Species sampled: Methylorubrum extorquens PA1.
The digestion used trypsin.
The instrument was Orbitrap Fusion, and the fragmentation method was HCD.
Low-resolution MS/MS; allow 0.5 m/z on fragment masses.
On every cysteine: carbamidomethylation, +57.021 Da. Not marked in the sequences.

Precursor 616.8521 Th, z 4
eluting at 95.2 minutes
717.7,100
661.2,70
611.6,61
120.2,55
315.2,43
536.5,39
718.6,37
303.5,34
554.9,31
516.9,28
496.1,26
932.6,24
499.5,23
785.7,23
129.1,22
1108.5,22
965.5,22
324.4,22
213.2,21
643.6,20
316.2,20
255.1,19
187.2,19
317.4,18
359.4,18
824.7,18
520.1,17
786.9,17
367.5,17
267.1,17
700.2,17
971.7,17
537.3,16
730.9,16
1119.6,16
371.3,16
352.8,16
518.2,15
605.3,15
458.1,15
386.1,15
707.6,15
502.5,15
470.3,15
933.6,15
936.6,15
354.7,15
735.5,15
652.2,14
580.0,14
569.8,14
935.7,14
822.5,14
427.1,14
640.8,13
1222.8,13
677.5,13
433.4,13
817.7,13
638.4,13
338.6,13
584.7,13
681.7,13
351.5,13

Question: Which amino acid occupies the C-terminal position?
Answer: That is lysine (K).

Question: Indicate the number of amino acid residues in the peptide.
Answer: 22 residues.

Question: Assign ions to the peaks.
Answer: 315.2 y(3) +PAK | 499.5 y(5) +LA | 971.7 y(9) | 1108.5 y(10) +H | 554.9 y(10)^2 | 661.2 y(12)^2 +VL | 717.7 y(13)^2 +I | 824.7 y(15)^2 +DV | 965.5 y(18)^2 +PLA | 681.7 y(19)^3 +I | 536.5 b(4) | 817.7 b(7) +PLA | 932.6 b(8) +D | 129.1 y(1)-H2O | 267.1 a(2) | 611.6 y(11)^2 or y(17)^3 | 120.2 imm. F | 537.3 b(4) M+1 | 933.6 b(8) M+1

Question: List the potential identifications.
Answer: FFKIPLADVIVLHDELDLAPAK - 99%

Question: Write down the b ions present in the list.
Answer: b4, b7 and b8.

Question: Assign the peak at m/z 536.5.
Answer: m/z 536.5 is assigned as b(4), that is, the first 4 residues (FFKI), charge 1+.